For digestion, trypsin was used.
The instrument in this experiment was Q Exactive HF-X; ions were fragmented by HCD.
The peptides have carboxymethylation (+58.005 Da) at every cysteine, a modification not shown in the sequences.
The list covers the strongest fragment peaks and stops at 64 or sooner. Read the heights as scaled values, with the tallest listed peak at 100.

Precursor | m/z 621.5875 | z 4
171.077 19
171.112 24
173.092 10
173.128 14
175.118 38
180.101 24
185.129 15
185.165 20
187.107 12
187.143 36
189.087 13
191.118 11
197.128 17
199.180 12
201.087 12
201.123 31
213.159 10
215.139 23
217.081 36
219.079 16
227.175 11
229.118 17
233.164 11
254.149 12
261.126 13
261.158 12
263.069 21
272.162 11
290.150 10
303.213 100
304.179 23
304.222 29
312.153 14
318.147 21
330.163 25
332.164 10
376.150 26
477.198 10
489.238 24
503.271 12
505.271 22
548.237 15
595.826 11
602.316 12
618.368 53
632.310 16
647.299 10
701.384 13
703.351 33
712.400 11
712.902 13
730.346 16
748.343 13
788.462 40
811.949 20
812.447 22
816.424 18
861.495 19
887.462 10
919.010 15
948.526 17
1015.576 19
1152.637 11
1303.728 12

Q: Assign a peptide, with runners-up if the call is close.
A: TDLM(+15.99)AVTLAQSLAHNIGIISDKR - near certain, 99%

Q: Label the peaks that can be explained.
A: 175.118 = y1 +R | 303.213 = y2 +K | 505.271 = y4 +SD | 788.462 = y7 +GII | 1015.576 = y9 +NI | 1152.637 = y10 +H | 712.400 = y13++ +SLA | 811.949 = y15++ +AQ | 919.010 = y17++ +TL | 217.081 = b2 +TD | 330.163 = b3 +L | 477.198 = b4 +M(+15.99) | 548.237 = b5 +A | 647.299 = b6 +V | 748.343 = b7 +T | 312.153 = b3-H2O | 730.346 = b7-H2O | 189.087 = a2 | 318.147 = internal-M(+15.99)AV | 332.164 = internal-LM(+15.99)A | 376.150 = internal-DLM(+15.99) | 712.902 = y13++ M+1 | 812.447 = y15++ M+1

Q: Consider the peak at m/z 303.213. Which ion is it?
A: What appears at m/z 303.213 is y2, namely the last 2 residues (KR), charge 1+.

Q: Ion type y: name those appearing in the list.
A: y1, y2, y4, y7, y9, y10, y13, y15 and y17.

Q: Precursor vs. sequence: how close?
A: The calculated m/z equals 621.5876; accordingly, the error equals -0.2 ppm.

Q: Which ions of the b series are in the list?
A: b2, b3, b4, b5, b6 and b7.